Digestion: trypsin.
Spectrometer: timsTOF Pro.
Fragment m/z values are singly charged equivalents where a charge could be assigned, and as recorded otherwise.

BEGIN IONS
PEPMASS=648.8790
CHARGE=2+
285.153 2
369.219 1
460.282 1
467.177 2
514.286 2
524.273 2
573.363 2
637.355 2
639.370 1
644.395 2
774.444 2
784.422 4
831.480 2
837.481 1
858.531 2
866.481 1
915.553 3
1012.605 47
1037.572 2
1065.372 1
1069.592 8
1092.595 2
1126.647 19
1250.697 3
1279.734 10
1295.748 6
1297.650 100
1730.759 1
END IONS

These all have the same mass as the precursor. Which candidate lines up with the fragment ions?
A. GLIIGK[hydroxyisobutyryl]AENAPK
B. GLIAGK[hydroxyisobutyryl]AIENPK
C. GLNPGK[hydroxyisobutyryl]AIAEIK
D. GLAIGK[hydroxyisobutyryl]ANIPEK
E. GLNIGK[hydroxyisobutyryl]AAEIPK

GLNPGK[hydroxyisobutyryl]AIAEIK, choice C. The b and y ions that match come to 1 for A, 1 for B, 10 for C, 1 for D and 3 for E.

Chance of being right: 0.90
Assigned peaks:
285.153 → b_3
460.282 → y_4
573.363 → y_5
644.395 → y_6
837.481 → b_8
858.531 → y_7
915.553 → y_8
1012.605 → y_9
1037.572 → b_10
1126.647 → y_10